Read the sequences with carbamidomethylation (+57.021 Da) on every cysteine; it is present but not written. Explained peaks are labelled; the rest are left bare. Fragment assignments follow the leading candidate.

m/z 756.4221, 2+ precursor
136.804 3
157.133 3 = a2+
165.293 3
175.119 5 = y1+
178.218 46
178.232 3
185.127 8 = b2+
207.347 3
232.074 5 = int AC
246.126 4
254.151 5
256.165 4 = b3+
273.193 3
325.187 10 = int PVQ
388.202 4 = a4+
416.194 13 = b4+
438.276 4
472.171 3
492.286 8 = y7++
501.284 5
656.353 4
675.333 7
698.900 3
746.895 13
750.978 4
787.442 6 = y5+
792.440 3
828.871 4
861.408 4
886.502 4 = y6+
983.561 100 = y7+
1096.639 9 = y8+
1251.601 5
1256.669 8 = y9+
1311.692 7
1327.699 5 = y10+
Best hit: ALACIPVQELK[GG]R
ID confidence: 99%
Modifications: a diglycine remnant of ubiquitin on K11
Calculated mass: 1510.8290 Da
Error: +0.4 ppm
Share of listed intensity explained: 58%
Bonds covered: 7 of 11
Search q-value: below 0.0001
Observed mass: 1510.830 Da

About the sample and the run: Taxonomy: Homo sapiens. Experimental condition: strain: HEK293T; material: cells; genotype: mysterin RING finger and ATPase mutant (H4014N/K2426A/K2775A) overexpression; extract: K-ε-GG ubiquitin remnant peptide enrichment. The digestion used trypsin. Fragmentation: HCD; instrument: Orbitrap Fusion Lumos.